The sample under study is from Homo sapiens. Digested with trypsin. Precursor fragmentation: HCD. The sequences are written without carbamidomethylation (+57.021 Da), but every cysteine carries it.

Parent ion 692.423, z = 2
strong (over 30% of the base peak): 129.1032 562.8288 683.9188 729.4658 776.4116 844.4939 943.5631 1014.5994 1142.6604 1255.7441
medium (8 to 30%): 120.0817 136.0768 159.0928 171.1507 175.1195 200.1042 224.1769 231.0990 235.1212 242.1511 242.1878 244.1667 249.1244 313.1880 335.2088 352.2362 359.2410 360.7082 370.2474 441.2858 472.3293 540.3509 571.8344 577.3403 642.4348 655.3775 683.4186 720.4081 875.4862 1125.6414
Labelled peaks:
m/z 175.1195: y1
m/z 359.2410: y3
m/z 472.3293: y4
m/z 642.4348: y6
m/z 729.4658: y7
m/z 844.4939: y8
m/z 943.5631: y9
m/z 1014.5994: y10
m/z 1142.6604: y11
m/z 571.8344: y11++
m/z 1255.7441: y12
m/z 242.1878: b2
m/z 370.2474: b3
m/z 441.2858: b4
m/z 540.3509: b5
m/z 655.3775: b6
m/z 1125.6414: y11-NH3
m/z 562.8288: y11-H2O++
m/z 224.1769: b2-H2O
m/z 352.2362: b3-H2O
m/z 683.4186: prec-H2O++
m/z 200.1042: QA internal
m/z 242.1511: LQ internal
m/z 313.1880: LQA internal
Possible sequences:
  KLQAVDSGLIALR | very high, 99%
PTMs: none | Elemental formula: C61H110N18O18 | Calculated monoisotopic mass: 1382.8245 Da | Cleavages seen: 10 of 12 | From protein: Structural maintenance of chromosomes protein 5 (SMC5, Q8IY18) | Species: Homo sapiens | Precursor neutral mass: 1382.831 Da | Order taken from the database: G8-L9, A11-L12